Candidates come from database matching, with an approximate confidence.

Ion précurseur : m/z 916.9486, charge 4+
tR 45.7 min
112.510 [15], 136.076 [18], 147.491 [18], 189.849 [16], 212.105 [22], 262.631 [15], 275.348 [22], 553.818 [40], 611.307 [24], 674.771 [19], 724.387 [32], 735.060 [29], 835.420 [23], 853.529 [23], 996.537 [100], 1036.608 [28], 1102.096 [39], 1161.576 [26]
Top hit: M[Oxidation]ENANEKNTNGENPNPDLEQIVFNLVLHGGNAR
Probability correct: 0.60
Alternative assignments: none
Marked peaks:
996.537 y18(2+)
1102.096 y20(2+)
724.387 y7
735.060 y20(3+)
611.307 y6
212.105 int NP
674.771 b12(2+)

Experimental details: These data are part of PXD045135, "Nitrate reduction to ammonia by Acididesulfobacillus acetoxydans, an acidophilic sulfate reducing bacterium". The sample comes from Acididesulfobacillus acetoxydans. Sample conditions: strain: DSM 29876; material: cells; medium: anoxic basal medium with glycerol and yeast extract; time: mid-exponential phase; treatment: nitrate as electron acceptor (20 mM nitrate). Digest: trypsin. MS/MS on Orbitrap Exploris 480, fragmentation by HCD.